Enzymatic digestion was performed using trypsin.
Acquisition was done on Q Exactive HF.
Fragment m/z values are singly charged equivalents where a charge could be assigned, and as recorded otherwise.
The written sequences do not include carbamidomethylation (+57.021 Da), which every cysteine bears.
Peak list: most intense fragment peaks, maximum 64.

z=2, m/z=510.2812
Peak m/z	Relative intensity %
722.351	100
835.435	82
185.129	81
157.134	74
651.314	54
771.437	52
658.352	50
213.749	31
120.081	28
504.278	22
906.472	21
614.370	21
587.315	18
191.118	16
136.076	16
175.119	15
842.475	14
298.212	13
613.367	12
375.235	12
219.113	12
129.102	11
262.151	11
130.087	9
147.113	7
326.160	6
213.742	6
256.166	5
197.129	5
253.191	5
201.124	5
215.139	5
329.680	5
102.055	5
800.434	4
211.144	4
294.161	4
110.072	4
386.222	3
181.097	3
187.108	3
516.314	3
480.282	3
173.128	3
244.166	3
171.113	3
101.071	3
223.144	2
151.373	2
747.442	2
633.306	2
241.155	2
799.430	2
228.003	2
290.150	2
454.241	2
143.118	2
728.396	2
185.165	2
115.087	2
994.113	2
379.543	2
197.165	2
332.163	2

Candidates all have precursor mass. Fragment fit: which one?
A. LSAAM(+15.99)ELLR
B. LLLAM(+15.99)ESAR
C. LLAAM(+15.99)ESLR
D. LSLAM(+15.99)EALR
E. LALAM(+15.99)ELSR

E.

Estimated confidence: 99%
Fragment ions: Imm-E = 102.055; a2 = 157.134; int(LS-28) = 173.128; y1 = 175.119; b2 = 185.129; int(LS) = 201.124; int(ALA) = 256.166; y2 = 262.151; y5-64^2 = 294.161; b3 = 298.212; y5^2 = 326.160; int(LAM(+15.99)) = 332.163; y3 = 375.235; y4 = 504.278; y5-64 = 587.315; y5-18 = 633.306; y5 = 651.314; y6-64 = 658.352; y6 = 722.351; y7-64 = 771.437; y7 = 835.435; y8-64 = 842.475; y8 = 906.472